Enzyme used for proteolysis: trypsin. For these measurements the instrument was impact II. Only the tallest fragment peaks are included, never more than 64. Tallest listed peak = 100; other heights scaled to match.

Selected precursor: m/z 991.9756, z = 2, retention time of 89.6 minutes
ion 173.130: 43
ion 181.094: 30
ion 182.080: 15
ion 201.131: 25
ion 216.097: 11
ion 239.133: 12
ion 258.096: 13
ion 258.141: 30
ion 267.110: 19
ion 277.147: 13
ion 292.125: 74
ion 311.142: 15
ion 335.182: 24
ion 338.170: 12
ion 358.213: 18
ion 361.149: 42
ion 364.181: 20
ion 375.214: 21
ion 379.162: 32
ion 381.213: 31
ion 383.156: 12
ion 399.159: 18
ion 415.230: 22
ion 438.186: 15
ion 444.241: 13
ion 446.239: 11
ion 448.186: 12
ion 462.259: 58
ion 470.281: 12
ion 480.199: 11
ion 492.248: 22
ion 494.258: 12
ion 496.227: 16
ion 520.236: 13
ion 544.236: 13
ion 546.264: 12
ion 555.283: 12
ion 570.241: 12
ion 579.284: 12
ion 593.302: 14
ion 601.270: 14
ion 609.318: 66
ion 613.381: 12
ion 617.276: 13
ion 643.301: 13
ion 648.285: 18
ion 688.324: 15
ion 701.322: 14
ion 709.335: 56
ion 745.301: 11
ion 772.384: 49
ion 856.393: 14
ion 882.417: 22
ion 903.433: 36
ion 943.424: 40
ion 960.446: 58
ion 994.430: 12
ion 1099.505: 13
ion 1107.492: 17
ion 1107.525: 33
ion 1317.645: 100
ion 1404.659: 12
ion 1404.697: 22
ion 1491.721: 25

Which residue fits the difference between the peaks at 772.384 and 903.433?
Observed difference: 131.049. Matching residue: methionine (M). Residue mass: 131.040.

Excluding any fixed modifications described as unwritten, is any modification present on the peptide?
No modification to report.

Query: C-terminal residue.
Lysine (K).

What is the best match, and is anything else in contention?
1. SLYQSSPLFGMYFSVEK, probability 95%

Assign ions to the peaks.
173.130 a2, 216.097 internal QS, 258.141 y2-H2O, 311.142 internal YF, 358.213 internal PLF, 361.149 internal YQS-H2O, 364.181 b3, 379.162 internal YQS, 444.241 y4-H2O, 462.259 y4, 492.248 b4, 579.284 b5, 609.318 y5, 709.335 internal PLFGMY, 772.384 y6, 903.433 y7, 943.424 y8-NH3, 960.446 y8, 1107.525 y9, 1317.645 y11, 1404.697 y12, 1491.721 y13

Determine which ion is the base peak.
Peak at m/z 1317.645, assigned y11: the last 11 residues (PLFGMYFSVEK), charge 1+.